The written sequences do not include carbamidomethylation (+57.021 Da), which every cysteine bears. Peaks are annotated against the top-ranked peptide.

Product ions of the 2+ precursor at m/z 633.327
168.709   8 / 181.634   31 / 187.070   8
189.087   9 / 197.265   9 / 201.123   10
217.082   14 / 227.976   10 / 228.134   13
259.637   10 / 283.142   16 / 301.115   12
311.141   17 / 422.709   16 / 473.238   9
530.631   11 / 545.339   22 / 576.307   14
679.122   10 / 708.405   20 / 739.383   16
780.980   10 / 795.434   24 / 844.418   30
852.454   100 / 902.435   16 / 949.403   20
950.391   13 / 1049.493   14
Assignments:
b2: 187.07
b3: 301.12
y5: 545.34
y6: 708.41
y7: 795.43
y8: 852.45
Top hit: ADNLGSYGSLLR
Assignment confidence: 99%
Other possibilities: none found
Modifications: none
Monoisotopic mass: 1264.6412 Da
Backbone bonds with an ion: 6 of 11
Source protein: Proteasome subunit beta type-7 (PRE4, P30657)
Position in protein: 57-68
Precursor neutral mass: 1264.639 Da

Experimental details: Sample organism: Saccharomyces cerevisiae. Sample conditions: strain: BY4741; material: isolated vacuoles; genotype: wild type; time: stationary phase. Protease used: trypsin. Spectra were recorded on Orbitrap Eclipse using HCD fragmentation.